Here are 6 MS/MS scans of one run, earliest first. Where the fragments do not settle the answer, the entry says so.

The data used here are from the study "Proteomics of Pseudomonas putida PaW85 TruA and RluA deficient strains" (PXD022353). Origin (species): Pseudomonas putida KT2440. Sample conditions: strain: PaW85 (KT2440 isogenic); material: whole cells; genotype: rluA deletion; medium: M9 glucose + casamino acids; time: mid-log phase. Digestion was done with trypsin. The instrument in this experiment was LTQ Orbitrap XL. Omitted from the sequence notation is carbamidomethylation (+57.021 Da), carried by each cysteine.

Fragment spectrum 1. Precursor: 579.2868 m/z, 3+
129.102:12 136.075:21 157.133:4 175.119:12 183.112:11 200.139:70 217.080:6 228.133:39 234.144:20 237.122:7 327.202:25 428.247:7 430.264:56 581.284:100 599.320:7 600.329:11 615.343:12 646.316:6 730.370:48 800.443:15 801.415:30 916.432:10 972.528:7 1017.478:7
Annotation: y2 +SK 234.144 | y4 +PV 430.264 | y6 +GQ 615.343 | y7 +N[+0.9840] 730.370 | y8 +A 801.415 | y9 +D 916.432 | y10 +T 1017.478 | b2 +NL 228.133 | b3 +V 327.202 | b4 +T 428.247 | y1-H2O 129.102 | a2 200.139 | internal TD 217.080 | immonium Y 136.075
Leading candidate: NLVTYQTDAN[+0.9840]GQPVSK
Assignment confidence: very high

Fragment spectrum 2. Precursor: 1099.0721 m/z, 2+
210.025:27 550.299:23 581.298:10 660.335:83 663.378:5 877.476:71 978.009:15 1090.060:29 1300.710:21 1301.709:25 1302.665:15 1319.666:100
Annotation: y5 581.298 | y11 1319.666 | y11++ 660.335 | b5 550.299 | b6 +I 663.378 | b8 +VD 877.476 | precursor-NH3++ 1090.060
Leading candidate: LEHAVIVDPVRQEEFTASR picked at isotope +1
Assignment confidence: low

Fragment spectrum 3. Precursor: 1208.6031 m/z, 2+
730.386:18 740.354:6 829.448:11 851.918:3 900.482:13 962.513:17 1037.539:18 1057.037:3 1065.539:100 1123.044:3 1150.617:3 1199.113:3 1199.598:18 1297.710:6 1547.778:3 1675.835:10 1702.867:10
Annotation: y7 730.386 | y8 +V 829.448 | y9 +A 900.482 | y10 +H 1037.539 | y11 +L 1150.617 | y12 +F 1297.710 | y14 +SY 1547.778 | y15 +Q 1675.835 | y19++ 1065.539 | y20++ +D 1123.044 | b7 740.354 | y19-NH3++ 1057.037 | precursor-H2O++ 1199.113 | precursor-NH3++ 1199.598
Leading candidate: GLDPNKDQSYFLHAVGGQEIAR picked at isotope +1
Assignment confidence: moderate
Close rivals: GLDPNKDQSYFLHAVGGEQIAR picked at isotope +1 [very low]
Another sequence also explains some of the peaks.

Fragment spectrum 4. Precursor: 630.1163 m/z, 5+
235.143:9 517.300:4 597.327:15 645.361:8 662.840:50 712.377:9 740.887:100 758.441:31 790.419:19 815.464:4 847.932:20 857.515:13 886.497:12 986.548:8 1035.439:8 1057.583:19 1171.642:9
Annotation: y11++ 597.327 | y12++ +M 662.840 | y13++ +V 712.377 | y14++ +G 740.887 | y15++ +V 790.419 | y16++ +D 847.932
Leading candidate: VLQAMTHPEWAWDVGVMGRPHDLGNISK picked at isotope +2
Assignment confidence: low

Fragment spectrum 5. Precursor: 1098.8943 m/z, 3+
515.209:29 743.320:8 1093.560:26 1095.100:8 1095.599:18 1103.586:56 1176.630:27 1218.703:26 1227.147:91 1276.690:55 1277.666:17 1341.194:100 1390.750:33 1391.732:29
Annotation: y20++ 1095.100 | y21++ +Y 1176.630 | y22++ +T 1227.147 | y23++ +V 1276.690 | y25++ +VE 1390.750 | b5 515.209 | b7 +VE 743.320 | y20++ M+1 1095.599
Leading candidate: VN[+0.9840]GNEVEVTYTNAEGEQKITFDKLIVAVGR
Assignment confidence: low
Close rivals: VNGN[+0.9840]EVEVTYTNAEGEQKITFDKLIVAVGR [very low]
Positional isomers that this scan does not fully resolve.

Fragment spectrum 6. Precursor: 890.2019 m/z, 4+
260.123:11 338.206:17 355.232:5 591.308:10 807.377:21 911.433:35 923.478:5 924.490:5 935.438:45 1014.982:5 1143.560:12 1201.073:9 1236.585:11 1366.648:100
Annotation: y4 591.308 | y6 +TD 807.377 | y7 +Q 935.438 | y16++ 1014.982 | y19++ +GSI 1143.560 | y20++ +N[+0.9840] 1201.073 | y21++ +A 1236.585 | y23++ +PY 1366.648 | y23+++ 911.433 | b3 +QIL 355.232 | b3-NH3 338.206 | internal TSA 260.123
Leading candidate: QILVTSALPYAN[+0.9840]GSIHLGHMLEYIQTDMWVR
Assignment confidence: high